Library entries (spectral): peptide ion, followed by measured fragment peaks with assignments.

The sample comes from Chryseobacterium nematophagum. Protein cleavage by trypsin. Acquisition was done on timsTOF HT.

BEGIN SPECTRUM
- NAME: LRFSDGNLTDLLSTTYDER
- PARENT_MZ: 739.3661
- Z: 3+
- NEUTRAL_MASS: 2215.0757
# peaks
452.73 (6)
503.27 (8)
550.76 (8)
551.26 (13) b10-H2O 2+
560.28 (24) b10 2+
567.39 (9)
582.24 (10)
582.26 (21) y4
594.81 (6)
607.81 (10) b11-H2O 2+
655.85 (7)
676.34 (7) b6
683.29 (18) y5
683.31 (12)
698.42 (9)
708.37 (7) b13-NH3 2+
784.35 (42) y6
790.39 (38) b7
809.92 (9)
827.46 (8)
835.36 (21)
871.38 (100) y7
903.46 (14) b8
974.53 (7)
984.46 (36) y8
1100.50 (6)
1101.54 (12) b10-H2O
1119.54 (29) b10
1204.64 (16) a11
1212.57 (9) y10
1232.63 (75) b11
1317.72 (10) a12
1327.69 (16) b12-H2O
1345.72 (27) b12
1414.71 (8) b13-H2O
1432.73 (12) b13
2045.01 (9)
2180.05 (14)
2182.07 (12)
2198.07 (16)
END SPECTRUM
Match confidence: 99%

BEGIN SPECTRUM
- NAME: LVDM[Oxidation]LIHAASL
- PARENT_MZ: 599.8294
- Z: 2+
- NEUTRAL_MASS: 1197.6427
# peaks
259.14 (11)
349.17 (13)
349.18 (13)
388.20 (13)
448.71 (14)
455.25 (27) b8 2+
491.26 (20)
498.27 (42) y5
527.80 (10)
568.34 (17)
575.32 (15)
585.80 (10)
588.31 (10) b5
591.32 (13) p-NH3 2+
606.30 (24)
611.36 (11) y6
645.39 (10)
689.85 (13)
697.35 (19)
704.37 (15)
705.39 (18)
711.33 (12)
724.43 (39) y7
725.36 (11)
768.37 (49)
794.93 (11)
837.39 (20)
845.50 (12)
852.45 (11)
867.45 (19)
871.47 (23) y8
896.42 (16)
922.49 (12)
922.51 (45) y9-CH4SO
937.46 (12)
954.49 (19)
980.53 (12) b9
986.48 (16)
986.51 (100) y9
1085.57 (12) y10
END SPECTRUM
Match confidence: 99%

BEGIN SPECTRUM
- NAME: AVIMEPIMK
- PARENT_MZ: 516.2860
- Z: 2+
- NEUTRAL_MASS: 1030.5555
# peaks
261.09 (2) ME internal
278.15 (9) y2
310.17 (3)
322.18 (3)
342.19 (5) PIM internal
358.14 (3)
377.22 (3)
443.23 (5)
471.23 (19) IMEP internal
474.28 (3)
488.29 (86) y4
498.24 (5)
505.58 (3)
507.76 (3)
519.29 (7)
557.32 (4)
584.31 (13)
596.31 (3)
599.33 (23) y5-H2O
600.32 (5)
602.27 (8)
617.33 (38) y5
625.30 (3)
639.34 (3)
639.36 (3)
715.36 (4)
716.37 (9)
724.37 (3)
731.45 (3)
748.37 (100) y6
748.40 (3)
750.40 (3)
787.40 (3)
806.41 (3)
823.43 (5)
833.46 (3)
861.46 (97) y7
894.48 (4)
961.52 (3)
1030.47 (6)
END SPECTRUM
Match confidence: 99%

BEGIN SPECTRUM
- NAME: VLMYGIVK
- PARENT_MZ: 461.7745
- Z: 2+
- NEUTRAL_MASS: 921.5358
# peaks
246.18 (3) y2
267.11 (2)
267.12 (2)
268.12 (2)
295.11 (7) MY internal
312.17 (1)
334.17 (4) YGI internal
352.13 (19) MYG internal
365.18 (2)
372.19 (2)
380.12 (2)
405.25 (2)
416.29 (12) y4
433.24 (5) YGIV internal
437.22 (12)
438.22 (2)
451.20 (3)
465.21 (4)
465.22 (7) LMYG internal
466.23 (2)
474.26 (4)
519.27 (2)
532.27 (2)
550.31 (2)
550.32 (4)
564.28 (6) b5
578.30 (3)
579.35 (34) y5
579.37 (3)
592.35 (4)
675.35 (4)
693.38 (1)
710.36 (2)
710.39 (100) y6
712.37 (1)
738.40 (2)
751.38 (2)
823.47 (40) y7
825.47 (2)
893.48 (5)
END SPECTRUM
Match confidence: 99%